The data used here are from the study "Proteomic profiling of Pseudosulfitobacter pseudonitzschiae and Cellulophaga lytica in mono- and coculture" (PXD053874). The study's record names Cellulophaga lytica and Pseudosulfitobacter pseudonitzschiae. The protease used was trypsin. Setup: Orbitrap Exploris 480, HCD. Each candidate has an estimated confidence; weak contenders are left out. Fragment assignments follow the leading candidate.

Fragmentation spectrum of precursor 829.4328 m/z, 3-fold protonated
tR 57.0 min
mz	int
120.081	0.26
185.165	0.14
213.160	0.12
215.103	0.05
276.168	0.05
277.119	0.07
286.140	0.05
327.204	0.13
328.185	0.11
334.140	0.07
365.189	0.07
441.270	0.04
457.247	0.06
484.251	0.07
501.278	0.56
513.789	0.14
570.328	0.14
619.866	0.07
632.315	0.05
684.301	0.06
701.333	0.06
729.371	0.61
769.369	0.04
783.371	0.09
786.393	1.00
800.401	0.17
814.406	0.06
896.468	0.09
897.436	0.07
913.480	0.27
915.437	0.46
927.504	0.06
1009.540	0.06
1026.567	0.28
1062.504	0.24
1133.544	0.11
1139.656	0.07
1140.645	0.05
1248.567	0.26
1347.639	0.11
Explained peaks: y_2 +TR at 276.168 | y_4 +PQ at 501.278 | y_5 +M at 632.315 | y_6 +P at 729.371 | y_6²⁺ at 365.189 | y_7 +G at 786.393 | y_8 +E at 915.437 | y_9 +F at 1062.504 | y_10 +A at 1133.544 | y_11 +D at 1248.567 | y_12 +V at 1347.639 | b_2 +VL at 213.160 | b_3 +N at 327.204 | b_7 at 701.333 | b_8 +V at 800.401 | b_9 +L at 913.480 | b_10 +L at 1026.567 | b_11 +L at 1139.656 | y_4-NH3 at 484.251 | y_7-NH3 at 769.369 | b_7-NH3 at 684.301 | b_8-NH3 at 783.371 | b_10-NH3 at 1009.540 | a_2 at 185.165 | internal VD at 215.103 | internal FE at 277.119 | internal VDA at 286.140 | internal LVD at 328.185 | internal DAF at 334.140 | internal LLVD at 441.270 | imm(F) at 120.081
Matches:
* VLNMADGVLLLVDAFEGPMPQTR, 0.99
Molecular formula: C110H180N28O33S2
Monoisotopic mass: 2485.2709 Da
Precursor mass error: +2.3 ppm
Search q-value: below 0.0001
Protein match: Large ribosomal subunit assembly factor BipA (bipA, F0RG99)
Position in protein: 87-109
Measured neutral mass: 2485.277 Da
Residues whose order the peaks leave open: V1-L2, M4-G7, P20-Q21, T22-R23